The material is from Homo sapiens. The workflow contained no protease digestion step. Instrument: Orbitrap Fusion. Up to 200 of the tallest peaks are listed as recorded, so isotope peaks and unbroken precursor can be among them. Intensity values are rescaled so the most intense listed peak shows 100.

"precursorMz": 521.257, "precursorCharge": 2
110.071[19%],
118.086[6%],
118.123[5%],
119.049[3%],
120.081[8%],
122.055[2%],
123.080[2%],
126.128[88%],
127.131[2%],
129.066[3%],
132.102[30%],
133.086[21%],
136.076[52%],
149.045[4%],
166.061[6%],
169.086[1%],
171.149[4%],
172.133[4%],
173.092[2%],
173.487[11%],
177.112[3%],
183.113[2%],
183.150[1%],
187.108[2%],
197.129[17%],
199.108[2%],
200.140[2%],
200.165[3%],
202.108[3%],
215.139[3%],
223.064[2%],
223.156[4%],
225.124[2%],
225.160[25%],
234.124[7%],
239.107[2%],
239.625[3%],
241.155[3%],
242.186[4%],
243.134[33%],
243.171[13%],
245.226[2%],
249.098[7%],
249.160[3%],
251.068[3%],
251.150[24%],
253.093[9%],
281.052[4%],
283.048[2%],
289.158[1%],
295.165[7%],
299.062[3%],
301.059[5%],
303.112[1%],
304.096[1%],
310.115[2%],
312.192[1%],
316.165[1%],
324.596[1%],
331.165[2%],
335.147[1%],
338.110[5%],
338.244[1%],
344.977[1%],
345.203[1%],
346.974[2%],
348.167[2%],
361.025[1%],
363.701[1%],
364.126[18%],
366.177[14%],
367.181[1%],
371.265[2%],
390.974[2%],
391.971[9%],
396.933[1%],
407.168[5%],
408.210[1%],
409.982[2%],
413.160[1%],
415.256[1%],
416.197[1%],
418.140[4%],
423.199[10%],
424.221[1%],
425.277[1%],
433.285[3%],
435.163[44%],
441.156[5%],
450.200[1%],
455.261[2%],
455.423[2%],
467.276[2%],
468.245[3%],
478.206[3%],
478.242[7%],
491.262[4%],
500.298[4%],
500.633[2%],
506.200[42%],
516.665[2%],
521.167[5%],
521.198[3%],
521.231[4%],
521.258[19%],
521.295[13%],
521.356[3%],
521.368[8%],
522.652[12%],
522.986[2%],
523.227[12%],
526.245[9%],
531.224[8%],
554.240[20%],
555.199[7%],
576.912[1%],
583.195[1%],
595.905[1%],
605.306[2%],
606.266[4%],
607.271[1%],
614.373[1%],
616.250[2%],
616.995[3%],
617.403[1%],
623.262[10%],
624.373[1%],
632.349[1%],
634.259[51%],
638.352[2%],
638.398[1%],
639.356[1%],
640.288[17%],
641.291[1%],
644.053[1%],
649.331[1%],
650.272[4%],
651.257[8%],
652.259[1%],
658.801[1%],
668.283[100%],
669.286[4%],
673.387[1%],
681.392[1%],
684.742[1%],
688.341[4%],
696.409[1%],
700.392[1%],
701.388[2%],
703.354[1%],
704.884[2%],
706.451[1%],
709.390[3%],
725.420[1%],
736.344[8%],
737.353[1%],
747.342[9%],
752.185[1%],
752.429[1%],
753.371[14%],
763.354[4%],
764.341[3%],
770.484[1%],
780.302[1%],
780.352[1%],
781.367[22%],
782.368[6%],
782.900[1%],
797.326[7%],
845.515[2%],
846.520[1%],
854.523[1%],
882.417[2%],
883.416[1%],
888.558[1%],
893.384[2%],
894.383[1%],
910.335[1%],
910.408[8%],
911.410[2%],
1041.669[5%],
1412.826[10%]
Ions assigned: 132.10 = y1 | 295.17 = y2 | 249.10 = b2 | 364.13 = b3 | 435.16 = b4 | 506.20 = b5 | 634.26 = b6 | 747.34 = b7 | 910.41 = b8 | 418.14 = b4-NH3 | 616.25 = b6-H2O | 893.38 = b8-NH3 | 407.17 = a4 | 478.21 = a5 | 606.27 = a6 | 882.42 = a8 | 521.26 = p²⁺ | 110.07 = Imm-H | 136.08 = Imm-Y | 607.27 = a6 13C | 883.42 = a8 13C | 894.38 = b8-NH3 13C | 911.41 = b8 13C
Sequence: [Gln->pyro-Glu]-QHDAAQLYL, probability 0.98
Share of listed intensity explained: 28%; Bonds covered: 7 of 8; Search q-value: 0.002; Protein match: Ubl carboxyl-terminal hydrolase 18 (USP18, Q9UMW8); Position in protein: 137-145; Measured neutral mass: 1040.499 Da
Further peaks fit a co-eluting peptide: IHDGMNLEL/2 at m/z 521.26, with 251.15 = b2 | 366.18 = b3 | 423.20 = b4 | 554.24 = b5 | 668.28 = b6 | 781.37 = b7